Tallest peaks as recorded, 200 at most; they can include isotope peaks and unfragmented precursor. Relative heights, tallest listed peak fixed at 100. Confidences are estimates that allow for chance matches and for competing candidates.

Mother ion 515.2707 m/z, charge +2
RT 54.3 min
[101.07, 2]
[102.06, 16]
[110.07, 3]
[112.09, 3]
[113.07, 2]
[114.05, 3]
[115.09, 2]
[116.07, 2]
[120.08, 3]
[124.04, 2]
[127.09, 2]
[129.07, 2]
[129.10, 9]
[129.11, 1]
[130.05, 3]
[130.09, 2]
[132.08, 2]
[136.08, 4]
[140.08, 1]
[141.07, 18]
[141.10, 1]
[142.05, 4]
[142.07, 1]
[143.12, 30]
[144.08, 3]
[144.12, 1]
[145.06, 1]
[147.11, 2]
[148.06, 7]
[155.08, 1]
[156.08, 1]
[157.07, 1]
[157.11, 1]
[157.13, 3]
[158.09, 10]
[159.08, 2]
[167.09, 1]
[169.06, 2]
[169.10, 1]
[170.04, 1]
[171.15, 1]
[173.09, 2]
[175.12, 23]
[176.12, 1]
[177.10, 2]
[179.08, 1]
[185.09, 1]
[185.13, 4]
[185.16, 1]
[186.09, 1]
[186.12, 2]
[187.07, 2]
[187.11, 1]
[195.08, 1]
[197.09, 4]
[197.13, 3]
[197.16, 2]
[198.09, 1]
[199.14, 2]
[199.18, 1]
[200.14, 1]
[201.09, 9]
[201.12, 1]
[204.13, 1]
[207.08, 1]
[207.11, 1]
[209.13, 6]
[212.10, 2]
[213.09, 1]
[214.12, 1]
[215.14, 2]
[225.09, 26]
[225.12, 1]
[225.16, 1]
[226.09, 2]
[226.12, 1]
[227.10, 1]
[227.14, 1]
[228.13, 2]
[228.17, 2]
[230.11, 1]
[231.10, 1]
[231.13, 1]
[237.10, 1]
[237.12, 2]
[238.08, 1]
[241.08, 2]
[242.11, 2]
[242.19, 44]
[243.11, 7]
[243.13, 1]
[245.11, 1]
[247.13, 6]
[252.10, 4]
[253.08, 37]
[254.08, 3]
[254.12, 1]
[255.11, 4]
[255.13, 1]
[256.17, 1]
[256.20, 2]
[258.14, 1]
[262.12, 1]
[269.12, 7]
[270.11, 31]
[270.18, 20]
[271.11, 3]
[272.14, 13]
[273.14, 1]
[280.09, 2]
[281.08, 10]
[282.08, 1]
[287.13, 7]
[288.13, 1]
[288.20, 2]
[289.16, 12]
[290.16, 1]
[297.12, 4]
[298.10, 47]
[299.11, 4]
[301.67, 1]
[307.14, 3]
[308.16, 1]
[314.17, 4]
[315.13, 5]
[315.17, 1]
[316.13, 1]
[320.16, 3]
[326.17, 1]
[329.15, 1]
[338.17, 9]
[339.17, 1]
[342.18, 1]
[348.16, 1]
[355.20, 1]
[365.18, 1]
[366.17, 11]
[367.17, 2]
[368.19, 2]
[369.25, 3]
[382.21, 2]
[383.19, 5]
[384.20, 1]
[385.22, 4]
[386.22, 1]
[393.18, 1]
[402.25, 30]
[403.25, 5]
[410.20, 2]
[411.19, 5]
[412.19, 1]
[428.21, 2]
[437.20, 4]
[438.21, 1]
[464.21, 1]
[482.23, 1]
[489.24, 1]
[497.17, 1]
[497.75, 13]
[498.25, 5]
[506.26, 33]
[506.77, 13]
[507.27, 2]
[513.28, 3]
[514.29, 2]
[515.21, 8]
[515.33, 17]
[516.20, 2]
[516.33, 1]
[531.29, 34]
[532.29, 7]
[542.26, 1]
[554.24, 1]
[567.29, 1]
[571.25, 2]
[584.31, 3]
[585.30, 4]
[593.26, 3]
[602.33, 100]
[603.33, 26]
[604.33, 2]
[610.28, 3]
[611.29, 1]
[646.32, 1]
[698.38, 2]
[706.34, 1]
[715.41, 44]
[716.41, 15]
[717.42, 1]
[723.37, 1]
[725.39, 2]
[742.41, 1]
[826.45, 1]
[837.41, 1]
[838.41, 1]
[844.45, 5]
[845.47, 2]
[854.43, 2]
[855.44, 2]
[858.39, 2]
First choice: [+57.0215]-QEIAEINR
Probability: 0.80
What each peak is: y1 175.12, y2 289.16, y3 402.25, y4 531.29, y5 602.33, y5++ 301.67, y6 715.41, y7 844.45, b1 186.09, b2 315.13, b3 428.21, y1-H2O 157.11, y2-NH3 272.14, y3-NH3 385.22, y4-H2O 513.28, y5-H2O 584.31, y5-NH3 585.30, y6-NH3 698.38, y7-H2O 826.45, b2-H2O 297.12, b2-NH3 298.10, b3-H2O 410.20, b3-NH3 411.19, b4-NH3 482.23, b5-H2O 610.28, b6-H2O 723.37, b7-H2O 837.41, a1 158.09, a2 287.13, parent-H2O++ 506.26, IA-CO internal 157.13, AE-CO internal 173.09, IA internal 185.13, IN-CO internal 200.14, AE internal 201.09, EI-CO internal 215.14, EI-H2O internal 225.12, IN internal 228.13, EI internal 243.13, EIA internal 314.17, imm(Q) 101.07, imm(E) 102.06, imm(R-NH3) 112.09, imm(R) 129.11, y1 isotope 176.12, y2-NH3 isotope 273.14, y2 isotope 290.16, b2-NH3 isotope 299.11, b2 isotope 316.13, y3-NH3 isotope 386.22, y3 isotope 403.25, b3-NH3 isotope 412.19, parent-H2O++ isotope 506.77, parent-H2O++ 2nd isotope 507.27, y4-H2O isotope 514.29, y4 isotope 532.29, y5 isotope 603.33, y5 2nd isotope 604.33, b5-H2O isotope 611.29, y6 isotope 716.41, y6 2nd isotope 717.42, b7-H2O isotope 838.41

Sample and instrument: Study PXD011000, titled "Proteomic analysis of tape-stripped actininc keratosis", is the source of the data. organism=Homo sapiens. Tape-stripped stratum corneum; RapiGest extraction with sonication and heating, TCEP reduction, iodoacetamide alkylation, trypsin digestion, Oasis HLB desalting; label-free LC-MS/MS on Q Exactive. Recorded for this sample: material: skin stratum corneum (tape strip); clinical group: actinic keratosis lesion. Digest: trypsin. The mass spectrometer used was Q Exactive, with HCD as the fragmentation method.